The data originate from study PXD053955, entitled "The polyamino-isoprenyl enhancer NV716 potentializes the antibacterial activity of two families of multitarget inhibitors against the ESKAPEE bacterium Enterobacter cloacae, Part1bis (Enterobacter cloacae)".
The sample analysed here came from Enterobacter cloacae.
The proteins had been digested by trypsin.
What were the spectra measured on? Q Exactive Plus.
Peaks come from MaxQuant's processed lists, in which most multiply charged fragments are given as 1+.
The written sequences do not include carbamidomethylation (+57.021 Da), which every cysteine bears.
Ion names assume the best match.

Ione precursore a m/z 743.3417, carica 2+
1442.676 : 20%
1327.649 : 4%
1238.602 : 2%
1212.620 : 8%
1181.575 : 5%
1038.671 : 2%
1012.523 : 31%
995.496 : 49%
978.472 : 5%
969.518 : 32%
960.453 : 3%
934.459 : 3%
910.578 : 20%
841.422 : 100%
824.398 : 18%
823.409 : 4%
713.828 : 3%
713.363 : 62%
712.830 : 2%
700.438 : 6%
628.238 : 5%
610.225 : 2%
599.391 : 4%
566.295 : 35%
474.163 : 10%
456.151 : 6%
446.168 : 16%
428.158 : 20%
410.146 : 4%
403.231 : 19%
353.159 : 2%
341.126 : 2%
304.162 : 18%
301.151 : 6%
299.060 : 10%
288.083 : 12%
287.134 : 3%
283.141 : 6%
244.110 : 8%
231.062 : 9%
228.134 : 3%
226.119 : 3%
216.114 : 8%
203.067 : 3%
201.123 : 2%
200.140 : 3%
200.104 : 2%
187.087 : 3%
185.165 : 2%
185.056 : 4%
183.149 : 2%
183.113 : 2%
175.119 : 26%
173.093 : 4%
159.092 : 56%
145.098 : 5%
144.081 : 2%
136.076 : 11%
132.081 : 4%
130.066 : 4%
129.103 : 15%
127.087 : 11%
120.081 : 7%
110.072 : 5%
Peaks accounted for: y1 175.119 | y2 304.162 | y3 403.231 | y4 566.295 | y5 713.363 | y6 841.422 | y7 1012.523 | b2 231.062 | b3 288.083 | b4 474.163 | y2-NH3 287.134 | y6-H2O 823.409 | y6-NH3 824.398 | y7-NH3 995.496 | y8-NH3 1181.575 | y9-NH3 1238.602 | b4-H2O 456.151 | b5-NH3 628.238 | a2 203.067 | a4 446.168 | internal GW-CO 216.114 | internal GW 244.110 | immonium F 120.081 | immonium Y 136.076 | immonium W 159.092
Rank 1: DDGWK(carb)QFYVER
Confidence: very likely, 90%
Theoretical neutral mass: 1484.6684 Da; Error: +0.3 ppm; Intensity explained: 69%; Bond coverage: 9 of 10; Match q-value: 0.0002; Taxon: Enterobacter cloacae; Order not fixed by the main ion series: none